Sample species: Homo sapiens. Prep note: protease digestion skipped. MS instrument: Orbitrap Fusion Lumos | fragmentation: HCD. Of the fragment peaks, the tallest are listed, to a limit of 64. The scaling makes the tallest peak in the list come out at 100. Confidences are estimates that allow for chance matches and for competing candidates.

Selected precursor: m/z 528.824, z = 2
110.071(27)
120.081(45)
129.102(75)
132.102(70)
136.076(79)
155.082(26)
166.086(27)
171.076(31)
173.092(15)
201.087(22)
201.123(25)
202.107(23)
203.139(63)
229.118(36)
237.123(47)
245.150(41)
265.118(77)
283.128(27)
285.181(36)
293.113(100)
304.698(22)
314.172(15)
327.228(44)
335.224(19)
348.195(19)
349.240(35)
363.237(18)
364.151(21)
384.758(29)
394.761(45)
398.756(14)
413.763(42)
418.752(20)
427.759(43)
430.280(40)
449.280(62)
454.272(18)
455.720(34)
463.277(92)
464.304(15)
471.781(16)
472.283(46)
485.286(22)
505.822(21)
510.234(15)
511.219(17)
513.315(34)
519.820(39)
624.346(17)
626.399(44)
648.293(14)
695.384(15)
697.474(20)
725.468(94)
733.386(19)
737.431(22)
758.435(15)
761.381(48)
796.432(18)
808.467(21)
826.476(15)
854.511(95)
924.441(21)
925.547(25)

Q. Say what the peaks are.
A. 132.102 (y1), 203.139 (y2), 464.304 (y8^2), 513.315 (b4), 626.399 (b5), 725.468 (b6), 363.237 (b6^2), 854.511 (b7), 427.759 (b7^2), 925.547 (b8), 463.277 (b8^2), 314.172 (y3-18), 304.698 (b5-18^2), 418.752 (b7-18^2), 454.272 (b8-18^2), 697.474 (a6), 519.820 (precursor-18^2)

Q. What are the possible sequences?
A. ERVKIVEAL, 0.99

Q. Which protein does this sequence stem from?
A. RB1-inducible coiled-coil protein 1 (RB1CC1, Q8TDY2), residues 481 to 489.

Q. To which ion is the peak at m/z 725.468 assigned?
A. The peak at m/z 725.468 belongs to b6, i.e. the first 6 residues (ERVKIV), charge 1+.

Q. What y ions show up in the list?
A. y1, y2 and y8.

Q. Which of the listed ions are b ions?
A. b4, b5, b6, b7 and b8.